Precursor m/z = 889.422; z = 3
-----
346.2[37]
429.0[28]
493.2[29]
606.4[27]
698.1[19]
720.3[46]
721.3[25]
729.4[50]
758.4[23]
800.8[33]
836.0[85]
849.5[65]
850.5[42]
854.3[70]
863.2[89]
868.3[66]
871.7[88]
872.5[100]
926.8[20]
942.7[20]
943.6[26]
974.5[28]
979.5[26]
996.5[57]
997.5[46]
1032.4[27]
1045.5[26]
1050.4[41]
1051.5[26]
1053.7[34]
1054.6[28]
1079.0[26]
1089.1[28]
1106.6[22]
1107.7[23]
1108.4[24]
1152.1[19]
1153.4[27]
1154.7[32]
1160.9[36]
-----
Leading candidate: YIH[Carbamidomethyl]LNELLTNDESAFENLM[Oxidation]GNR
Estimated confidence: speculative, 15%
Other candidates: [Carbamidomethyl]-YIHLNELLTNDESAFENLM[Oxidation]GNR - speculative, 10%; YIHLNE[Carbamidomethyl]LLTNDESAFENLM[Oxidation]GNR - speculative, 5%
Precursor neutral mass: 2665.244 Da
Peak annotations (first sequence):
y3: 346.2
y4: 493.2
y5: 606.4
y6: 720.3
y6 M+1: 721.3
b13 2+: 800.8
b14 2+: 836.0
y7: 849.5
y7 M+1: 850.5
y8-NH3: 979.5
y8: 996.5
b8: 1053.7
b8 M+1: 1054.6
b18-H2O 2+ or b18-NH3 2+: 1079.0
b19-H2O 2+: 1152.1
y10 or b9: 1154.7
b19 2+: 1160.9

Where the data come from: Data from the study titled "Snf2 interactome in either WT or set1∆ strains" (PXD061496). The analysed material came from Saccharomyces cerevisiae. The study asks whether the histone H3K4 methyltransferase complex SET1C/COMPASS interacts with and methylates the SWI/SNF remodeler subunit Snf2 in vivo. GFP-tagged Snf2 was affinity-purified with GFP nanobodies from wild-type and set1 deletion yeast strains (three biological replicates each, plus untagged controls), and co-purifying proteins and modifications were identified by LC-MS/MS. Sample details: material: Snf2-GFP affinity purification; extract: GFP nanobody pull-down, in-gel trypsin digest. Proteolysis: trypsin. Which instrument? Orbitrap Fusion. The fragment scans are low resolution (about ±0.5 m/z).